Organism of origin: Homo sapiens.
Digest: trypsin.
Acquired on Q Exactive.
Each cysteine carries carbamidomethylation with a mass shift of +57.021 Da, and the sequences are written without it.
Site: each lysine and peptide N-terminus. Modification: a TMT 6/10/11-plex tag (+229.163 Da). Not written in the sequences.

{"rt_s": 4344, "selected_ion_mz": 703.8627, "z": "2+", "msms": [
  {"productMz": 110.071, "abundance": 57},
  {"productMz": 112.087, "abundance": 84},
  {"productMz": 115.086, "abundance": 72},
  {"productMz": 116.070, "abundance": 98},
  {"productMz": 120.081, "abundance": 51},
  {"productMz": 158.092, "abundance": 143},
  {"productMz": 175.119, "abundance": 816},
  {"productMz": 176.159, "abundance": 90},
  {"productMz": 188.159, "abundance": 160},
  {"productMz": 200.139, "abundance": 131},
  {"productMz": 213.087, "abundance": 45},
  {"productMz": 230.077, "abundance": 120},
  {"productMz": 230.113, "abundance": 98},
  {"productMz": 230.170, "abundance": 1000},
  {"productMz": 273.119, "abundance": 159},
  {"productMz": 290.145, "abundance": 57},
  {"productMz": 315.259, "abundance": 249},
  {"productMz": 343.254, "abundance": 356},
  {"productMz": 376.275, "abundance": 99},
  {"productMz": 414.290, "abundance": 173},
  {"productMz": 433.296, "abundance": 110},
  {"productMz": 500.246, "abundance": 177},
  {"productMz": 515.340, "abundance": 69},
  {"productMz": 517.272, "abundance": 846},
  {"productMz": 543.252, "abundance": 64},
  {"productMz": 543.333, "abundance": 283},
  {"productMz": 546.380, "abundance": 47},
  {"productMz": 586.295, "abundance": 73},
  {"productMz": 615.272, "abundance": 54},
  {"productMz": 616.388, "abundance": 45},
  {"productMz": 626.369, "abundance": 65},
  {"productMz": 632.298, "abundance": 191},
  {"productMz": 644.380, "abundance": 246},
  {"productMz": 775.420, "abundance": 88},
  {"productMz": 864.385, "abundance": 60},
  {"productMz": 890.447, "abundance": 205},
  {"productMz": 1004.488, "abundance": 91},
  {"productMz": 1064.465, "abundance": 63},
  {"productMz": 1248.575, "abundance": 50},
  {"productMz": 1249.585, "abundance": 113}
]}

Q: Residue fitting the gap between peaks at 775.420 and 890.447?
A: That is a gap of 115.027, so it matches asparagine (N) with deamidation (residue mass 115.027).

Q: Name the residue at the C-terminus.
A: R, that is, arginine.

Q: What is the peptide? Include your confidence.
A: LAETMN(deam)NIDR
Certainty: confident

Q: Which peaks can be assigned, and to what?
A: 112.087 = R-NH3 immonium, 158.092 = y1-NH3, 175.119 = y1, 230.077 = int(N(deam)N), 230.170 = tag ion, 273.119 = y2-NH3, 290.145 = y2, 315.259 = a1, 343.254 = b1, 414.290 = b2, 500.246 = y4-NH3, 515.340 = a3, 517.272 = y4, 543.333 = b3, 615.272 = y5-NH3, 616.388 = a4, 626.369 = b4-H2O, 632.298 = y5, 644.380 = b4, 775.420 = b5, 864.385 = y7, 890.447 = b6, 1004.488 = b7, 1064.465 = y9

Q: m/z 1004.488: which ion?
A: m/z 1004.488 is assigned as b7, that is, the first 7 residues (LAETMNN), charge 1+.

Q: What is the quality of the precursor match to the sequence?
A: The calculated m/z equals 703.8610; accordingly, the error equals +2.4 ppm.

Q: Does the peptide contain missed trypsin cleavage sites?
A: No missed sites.

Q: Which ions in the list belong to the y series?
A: y1, y2, y4, y5, y7 and y9.